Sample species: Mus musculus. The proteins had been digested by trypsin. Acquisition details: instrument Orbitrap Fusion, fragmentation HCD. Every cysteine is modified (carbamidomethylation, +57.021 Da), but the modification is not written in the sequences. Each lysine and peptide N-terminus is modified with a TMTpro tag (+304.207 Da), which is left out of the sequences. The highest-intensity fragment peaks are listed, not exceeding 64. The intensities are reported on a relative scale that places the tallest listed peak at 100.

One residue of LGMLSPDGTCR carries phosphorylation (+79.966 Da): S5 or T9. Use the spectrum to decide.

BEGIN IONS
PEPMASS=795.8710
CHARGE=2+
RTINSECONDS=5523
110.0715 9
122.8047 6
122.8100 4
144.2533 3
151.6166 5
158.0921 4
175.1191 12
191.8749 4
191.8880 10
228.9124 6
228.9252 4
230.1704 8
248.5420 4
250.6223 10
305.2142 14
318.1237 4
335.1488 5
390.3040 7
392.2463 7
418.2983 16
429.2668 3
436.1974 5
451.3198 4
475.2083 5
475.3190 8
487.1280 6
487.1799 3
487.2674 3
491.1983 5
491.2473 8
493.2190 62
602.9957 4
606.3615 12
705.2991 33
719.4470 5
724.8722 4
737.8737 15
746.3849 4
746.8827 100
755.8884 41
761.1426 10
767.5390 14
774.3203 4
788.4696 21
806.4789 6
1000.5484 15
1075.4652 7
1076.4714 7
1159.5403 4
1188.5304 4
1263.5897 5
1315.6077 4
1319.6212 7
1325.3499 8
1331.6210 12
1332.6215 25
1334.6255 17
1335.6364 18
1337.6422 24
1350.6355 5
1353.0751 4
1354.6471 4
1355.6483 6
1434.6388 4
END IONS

Ion evidence (y3 at 436.1974, y4 at 493.2190 and y6 at 705.2991) fits S5, not T9. Result: site S5, LGMLS(ph)PDGTCR.

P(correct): 0.99
Matched peaks:
175.1191	y1
335.1488	y2
436.1974	y3
493.2190	y4
705.2991	y6
418.2983	b1
475.3190	b2
606.3615	b3
719.4470	b4
158.0921	y1-NH3
318.1237	y2-NH3
475.2083	y4-H2O
774.3203	y7-H3PO4
1075.4652	y10-H3PO4
788.4696	b5-H3PO4
1000.5484	b7-H3PO4
390.3040	a1
746.8827	prec-H3PO4++
305.2142	tag ion
1076.4714	y10-H3PO4 isotope